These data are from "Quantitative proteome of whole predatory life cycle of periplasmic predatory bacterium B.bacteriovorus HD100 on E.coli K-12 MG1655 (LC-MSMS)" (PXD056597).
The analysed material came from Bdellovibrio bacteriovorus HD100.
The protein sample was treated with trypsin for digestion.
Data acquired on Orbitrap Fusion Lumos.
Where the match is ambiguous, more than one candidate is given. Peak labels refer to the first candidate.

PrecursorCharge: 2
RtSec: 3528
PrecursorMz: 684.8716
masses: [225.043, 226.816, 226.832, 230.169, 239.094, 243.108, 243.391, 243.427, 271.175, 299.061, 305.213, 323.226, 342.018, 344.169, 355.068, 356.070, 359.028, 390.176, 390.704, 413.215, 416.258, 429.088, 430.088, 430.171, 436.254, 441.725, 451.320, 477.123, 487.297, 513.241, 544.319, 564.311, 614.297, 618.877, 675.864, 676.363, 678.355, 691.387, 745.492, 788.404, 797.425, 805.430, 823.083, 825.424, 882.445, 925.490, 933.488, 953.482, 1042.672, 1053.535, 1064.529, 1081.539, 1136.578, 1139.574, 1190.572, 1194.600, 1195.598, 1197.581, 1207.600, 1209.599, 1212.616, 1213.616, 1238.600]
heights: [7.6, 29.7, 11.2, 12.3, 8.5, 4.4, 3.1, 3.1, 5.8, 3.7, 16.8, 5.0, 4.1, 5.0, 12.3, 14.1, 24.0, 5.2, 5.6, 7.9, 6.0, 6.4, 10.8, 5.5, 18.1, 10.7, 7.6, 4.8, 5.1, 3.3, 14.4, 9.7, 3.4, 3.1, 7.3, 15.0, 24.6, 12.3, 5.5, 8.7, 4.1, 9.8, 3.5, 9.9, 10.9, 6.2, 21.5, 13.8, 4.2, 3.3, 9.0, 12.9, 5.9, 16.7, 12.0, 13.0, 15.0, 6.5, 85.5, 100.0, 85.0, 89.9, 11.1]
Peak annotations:
678.36: b3
933.49: y8
436.25: b1
305.21: whole tag
676.36: p-NH3++
544.32: y5
953.48: b6
1081.54: b7
691.39: y6
882.45: b5
825.42: b4
805.43: y7
564.31: b2
788.40: y7-NH3
675.86: p-H2O++
925.49: a6
416.26: y3
271.18: y2-NH3
390.18: int. QNF
487.30: y4
797.43: a4
Possible identities:
  (+304.21)-MQNFGAQLR | secure
Calculated mass: 1367.7304 Da | Error: -1.3 ppm | Explained intensity: 26% | Cleavages seen: 7 of 8